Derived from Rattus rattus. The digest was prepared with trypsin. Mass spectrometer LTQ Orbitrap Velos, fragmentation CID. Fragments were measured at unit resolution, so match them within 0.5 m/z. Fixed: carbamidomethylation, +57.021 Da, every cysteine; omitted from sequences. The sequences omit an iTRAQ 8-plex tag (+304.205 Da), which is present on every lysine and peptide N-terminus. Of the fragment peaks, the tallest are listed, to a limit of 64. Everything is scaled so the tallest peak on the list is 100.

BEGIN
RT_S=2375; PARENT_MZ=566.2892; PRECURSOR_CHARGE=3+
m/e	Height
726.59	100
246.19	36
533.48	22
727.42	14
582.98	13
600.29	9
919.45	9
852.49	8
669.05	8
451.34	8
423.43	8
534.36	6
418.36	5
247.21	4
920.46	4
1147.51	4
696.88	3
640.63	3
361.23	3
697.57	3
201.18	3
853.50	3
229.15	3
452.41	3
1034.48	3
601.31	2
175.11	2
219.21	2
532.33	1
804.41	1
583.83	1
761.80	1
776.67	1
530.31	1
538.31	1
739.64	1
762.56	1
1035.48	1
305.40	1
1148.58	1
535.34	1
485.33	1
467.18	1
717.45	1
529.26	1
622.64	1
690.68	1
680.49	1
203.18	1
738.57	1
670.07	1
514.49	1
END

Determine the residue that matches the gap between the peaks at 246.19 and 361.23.
Gap 115.04: aspartate (D), residue mass 115.03.

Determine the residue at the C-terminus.
Arginine, symbol R.

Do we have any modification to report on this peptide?
Negative.

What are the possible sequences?
IDFGDAARADDAR - 99%

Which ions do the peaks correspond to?
y(1) at 175.11 | y(2)-NH3 at 229.15 | y(2) at 246.19 | y(3) at 361.23 | b(1) at 418.36 | y(8)++ at 423.43 | b(2) at 533.48 | b(2) M+1 at 534.36 | y(11)++ at 582.98 | y(12)++ at 640.63 | b(10)++ at 669.05 | b(11)++ at 726.59 | b(5) at 852.49 | b(5) M+1 at 853.50 | y(11)-NH3 at 1147.51 | y(11)-NH3 M+1 at 1148.58

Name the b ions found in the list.
b1, b2, b5, b10 and b11.

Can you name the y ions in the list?
y1, y2, y3, y8, y11 and y12.

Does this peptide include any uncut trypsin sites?
After R8; 1 in total.